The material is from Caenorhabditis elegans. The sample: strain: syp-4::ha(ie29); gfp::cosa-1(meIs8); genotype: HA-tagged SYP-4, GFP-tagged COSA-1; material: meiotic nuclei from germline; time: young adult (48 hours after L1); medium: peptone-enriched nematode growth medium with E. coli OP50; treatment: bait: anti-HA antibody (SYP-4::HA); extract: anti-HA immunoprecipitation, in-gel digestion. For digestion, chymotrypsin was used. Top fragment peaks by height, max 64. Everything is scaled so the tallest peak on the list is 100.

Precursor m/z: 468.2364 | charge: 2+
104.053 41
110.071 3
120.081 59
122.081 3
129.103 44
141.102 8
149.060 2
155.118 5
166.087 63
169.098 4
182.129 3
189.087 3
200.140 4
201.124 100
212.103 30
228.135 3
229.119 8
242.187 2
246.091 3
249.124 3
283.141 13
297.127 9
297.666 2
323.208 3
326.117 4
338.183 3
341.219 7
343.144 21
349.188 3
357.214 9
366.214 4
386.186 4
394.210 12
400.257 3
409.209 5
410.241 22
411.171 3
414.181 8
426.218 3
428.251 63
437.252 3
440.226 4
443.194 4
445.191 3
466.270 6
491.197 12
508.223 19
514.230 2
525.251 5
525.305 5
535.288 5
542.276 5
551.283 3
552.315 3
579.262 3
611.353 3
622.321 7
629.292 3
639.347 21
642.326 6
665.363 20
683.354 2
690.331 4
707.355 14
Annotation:
m/z 166.087: y1
m/z 297.127: y2
m/z 411.171: y3
m/z 508.223: y4
m/z 579.262: y5
m/z 707.355: y6
m/z 229.119: b2
m/z 357.214: b3
m/z 428.251: b4
m/z 525.305: b5
m/z 639.347: b6
m/z 491.197: y4-NH3
m/z 690.331: y6-NH3
m/z 410.241: b4-H2O
m/z 622.321: b6-NH3
m/z 201.124: a2
m/z 400.257: a4
m/z 611.353: a6
m/z 141.102: internal-AP-CO
m/z 169.098: internal-AP
m/z 200.140: internal-KA
m/z 212.103: internal-PN
m/z 242.187: internal-IK
m/z 246.091: internal-NM
m/z 283.141: internal-APN
m/z 343.144: internal-PNM
m/z 414.181: internal-APNM
m/z 104.053: imm. M
m/z 120.081: imm. F
Proposed peptides:
#1 DIKAPNMF (99%)
Chemical formula: C42H66N10O12S
Theoretical neutral mass: 934.4582 Da
Precursor error: +0.0 ppm
Share of listed intensity explained: 74%
Bonds covered: 6 of 7
Protein match: Small ribosomal subunit protein eS1 (rps-3A, P48154)